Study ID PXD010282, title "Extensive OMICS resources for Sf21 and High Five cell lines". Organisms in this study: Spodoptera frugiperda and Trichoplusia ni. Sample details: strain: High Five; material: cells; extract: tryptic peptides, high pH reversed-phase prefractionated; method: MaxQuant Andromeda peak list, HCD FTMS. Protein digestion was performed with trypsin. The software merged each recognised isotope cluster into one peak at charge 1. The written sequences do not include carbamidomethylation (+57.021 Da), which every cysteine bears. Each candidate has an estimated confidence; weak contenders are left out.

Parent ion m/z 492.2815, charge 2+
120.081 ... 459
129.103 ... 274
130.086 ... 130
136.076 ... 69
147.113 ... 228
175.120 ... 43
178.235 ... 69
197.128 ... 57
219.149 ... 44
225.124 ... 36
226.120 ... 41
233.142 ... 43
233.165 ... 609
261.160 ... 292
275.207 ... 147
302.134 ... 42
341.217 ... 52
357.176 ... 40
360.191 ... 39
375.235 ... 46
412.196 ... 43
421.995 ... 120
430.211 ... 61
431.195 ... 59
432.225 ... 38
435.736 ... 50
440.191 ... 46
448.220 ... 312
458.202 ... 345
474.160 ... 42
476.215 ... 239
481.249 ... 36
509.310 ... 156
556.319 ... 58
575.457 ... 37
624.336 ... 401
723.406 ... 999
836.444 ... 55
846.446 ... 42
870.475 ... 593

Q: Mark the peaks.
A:
imm. F 120.081
y1-H2O 129.103
y1-NH3 130.086
y1 147.113
a2 233.165
b2 261.160
y2 275.207
internal VDS 302.134
y7 2+ 435.736
y4 509.310
y5 624.336
y6 723.406
y7 870.475

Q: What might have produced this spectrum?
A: LFVDSFKK - almost certain

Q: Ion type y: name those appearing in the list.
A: y1, y2, y4, y5, y6 and y7.